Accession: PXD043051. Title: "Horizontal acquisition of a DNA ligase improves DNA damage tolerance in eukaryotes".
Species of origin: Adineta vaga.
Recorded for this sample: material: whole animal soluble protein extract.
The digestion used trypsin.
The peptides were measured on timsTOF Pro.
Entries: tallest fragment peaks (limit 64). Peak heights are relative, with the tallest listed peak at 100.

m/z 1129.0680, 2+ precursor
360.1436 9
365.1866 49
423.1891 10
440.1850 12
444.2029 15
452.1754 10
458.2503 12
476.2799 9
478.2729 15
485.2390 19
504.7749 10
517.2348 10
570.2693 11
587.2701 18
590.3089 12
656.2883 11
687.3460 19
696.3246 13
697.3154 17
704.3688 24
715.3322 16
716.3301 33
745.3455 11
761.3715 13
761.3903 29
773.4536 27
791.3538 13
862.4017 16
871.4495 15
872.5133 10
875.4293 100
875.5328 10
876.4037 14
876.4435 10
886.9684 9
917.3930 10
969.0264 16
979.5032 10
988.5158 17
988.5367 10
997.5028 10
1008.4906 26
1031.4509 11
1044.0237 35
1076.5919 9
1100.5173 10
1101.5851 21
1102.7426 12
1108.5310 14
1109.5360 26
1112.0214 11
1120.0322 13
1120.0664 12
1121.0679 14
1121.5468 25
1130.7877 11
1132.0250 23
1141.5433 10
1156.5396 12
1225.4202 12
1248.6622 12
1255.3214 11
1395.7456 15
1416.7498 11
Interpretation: AVAN[+0.9840]ETGAFFFLINGPEIMSK
Probability: 0.75
Lower-ranked matches: nothing close
Neutral mass: 2256.121 Da
Assigned peaks: {"y3": 365.1866, "y4": 478.2729, "b6": 587.2701, "y6-NH3": 687.3460, "b8-H2O": 697.3154, "y6": 704.3688, "b8": 715.3322, "y7": 761.3903, "b9": 862.4017, "y8": 875.4293, "y9": 988.5158, "y18++": 1008.4906, "y19++": 1044.0237, "y10": 1101.5851, "precursor-H2O++": 1120.0664, "b11": 1156.5396, "y11": 1248.6622, "y12": 1395.7456}